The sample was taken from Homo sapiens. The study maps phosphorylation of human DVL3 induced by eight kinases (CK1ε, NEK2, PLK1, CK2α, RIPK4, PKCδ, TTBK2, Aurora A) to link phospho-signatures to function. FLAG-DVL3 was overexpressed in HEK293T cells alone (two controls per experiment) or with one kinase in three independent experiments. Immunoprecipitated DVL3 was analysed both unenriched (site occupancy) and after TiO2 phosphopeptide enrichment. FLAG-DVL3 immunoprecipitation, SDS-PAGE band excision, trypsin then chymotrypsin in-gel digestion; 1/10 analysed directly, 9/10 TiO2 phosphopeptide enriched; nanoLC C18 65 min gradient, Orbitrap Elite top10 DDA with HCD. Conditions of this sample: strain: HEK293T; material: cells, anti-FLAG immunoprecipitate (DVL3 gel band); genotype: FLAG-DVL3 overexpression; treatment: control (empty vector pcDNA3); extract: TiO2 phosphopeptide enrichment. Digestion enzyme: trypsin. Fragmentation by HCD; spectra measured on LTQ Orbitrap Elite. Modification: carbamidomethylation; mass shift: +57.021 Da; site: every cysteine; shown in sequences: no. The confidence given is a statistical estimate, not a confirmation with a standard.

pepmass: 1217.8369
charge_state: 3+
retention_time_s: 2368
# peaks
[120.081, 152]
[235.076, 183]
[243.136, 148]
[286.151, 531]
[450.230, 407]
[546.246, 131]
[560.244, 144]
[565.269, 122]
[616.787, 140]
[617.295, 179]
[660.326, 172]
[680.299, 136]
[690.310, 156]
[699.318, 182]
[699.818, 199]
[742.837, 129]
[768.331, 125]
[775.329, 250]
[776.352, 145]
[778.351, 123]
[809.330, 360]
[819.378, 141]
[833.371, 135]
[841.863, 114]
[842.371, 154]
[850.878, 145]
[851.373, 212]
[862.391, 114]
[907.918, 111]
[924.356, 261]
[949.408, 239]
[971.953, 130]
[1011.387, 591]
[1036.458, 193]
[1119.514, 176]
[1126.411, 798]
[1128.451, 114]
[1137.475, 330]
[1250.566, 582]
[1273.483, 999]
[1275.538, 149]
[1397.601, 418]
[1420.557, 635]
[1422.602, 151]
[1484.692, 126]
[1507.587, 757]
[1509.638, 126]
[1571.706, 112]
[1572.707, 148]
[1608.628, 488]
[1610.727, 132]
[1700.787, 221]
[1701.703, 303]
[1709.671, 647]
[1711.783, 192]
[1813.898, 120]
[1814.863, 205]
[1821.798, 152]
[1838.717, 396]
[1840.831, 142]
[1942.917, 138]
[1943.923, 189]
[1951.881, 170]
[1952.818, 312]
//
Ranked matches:
1) REPGGYDSSSTLM[Oxidation]SSELETTSFFDSDEDDSTSR, confident, 99%
Modified residues: oxidation on M13; Calculated mass: 3650.4962 Da; Intensity explained: 61%; Organism: Homo sapiens; Order not fixed by the main ion series: R1-E2, P3-D7, S10-T11, S14-L17, E27-D29, S30-R33
Annotated peaks:
450.230 y4
809.330 y7
924.356 y8
1011.387 y9
1126.411 y10
1273.483 y11
1420.557 y12
1507.587 y13
1608.628 y14
1709.671 y15
1838.717 y16
286.151 b2
775.329 b7
949.408 b9
1137.475 b11
1250.566 b12
1397.601 b13
560.244 b11-18(2+)
616.787 b12-18(2+)
690.310 b13-18(2+)
841.863 b16-18(2+)
235.076 M[Oxidation]S internal
243.136 EL internal
120.081 F immonium
842.371 b16-18(2+) iso1